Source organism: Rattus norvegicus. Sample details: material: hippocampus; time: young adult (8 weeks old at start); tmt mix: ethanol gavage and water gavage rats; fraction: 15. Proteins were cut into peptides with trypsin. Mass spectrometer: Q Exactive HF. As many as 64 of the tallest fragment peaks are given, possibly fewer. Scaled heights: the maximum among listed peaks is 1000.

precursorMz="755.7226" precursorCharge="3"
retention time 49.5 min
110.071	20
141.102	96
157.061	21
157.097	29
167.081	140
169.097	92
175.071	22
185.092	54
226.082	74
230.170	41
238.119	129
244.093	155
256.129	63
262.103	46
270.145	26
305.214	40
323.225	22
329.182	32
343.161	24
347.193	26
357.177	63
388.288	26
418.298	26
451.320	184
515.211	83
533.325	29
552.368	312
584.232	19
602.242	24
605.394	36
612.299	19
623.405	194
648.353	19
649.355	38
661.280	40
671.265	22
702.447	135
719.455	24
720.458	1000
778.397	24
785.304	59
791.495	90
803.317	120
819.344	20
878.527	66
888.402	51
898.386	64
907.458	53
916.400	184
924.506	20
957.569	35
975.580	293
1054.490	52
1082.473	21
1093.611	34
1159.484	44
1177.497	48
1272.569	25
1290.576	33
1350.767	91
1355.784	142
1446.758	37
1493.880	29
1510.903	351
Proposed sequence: SSSLPSASGDSSNLPSAPATK(tmtpro) - confident
Formula: C88[13C]7H158N24[15N]2O37
Calculated mass: 2264.1457 Da
Mass error: +0.1 ppm
Matched intensity: 66%
Backbone bonds with an ion: 10 of 20
Protein: Enhancer trap locus 4 (Etl4, A0A8I6GEH8)
Location: 1861-1881
Neutral mass: 2264.146 Da
Residues whose order the peaks leave open: L4-N13
Fragment ions: y1 451.320; y2 552.368; y3 623.405; y4 720.458; y5 791.495; y6 878.527; y7 975.580; b2 175.071; b3 262.103; b13 1177.497; b14 1290.576; y3-H2O 605.394; y4-H2O 702.447; y7-H2O 957.569; b2-H2O 157.061; b3-H2O 244.093; b4-H2O 357.177; b7-H2O 612.299; b13-H2O 1159.484; b14-H2O 1272.569; internal AP-CO 141.102; internal PS-CO 157.097; internal PS-H2O 167.081; internal AP 169.097; internal PS 185.092; internal PSA-H2O 238.119; internal PSA 256.129; internal PAT 270.145; internal PSAS 343.161; internal PSASGD 515.211; intact tag 305.214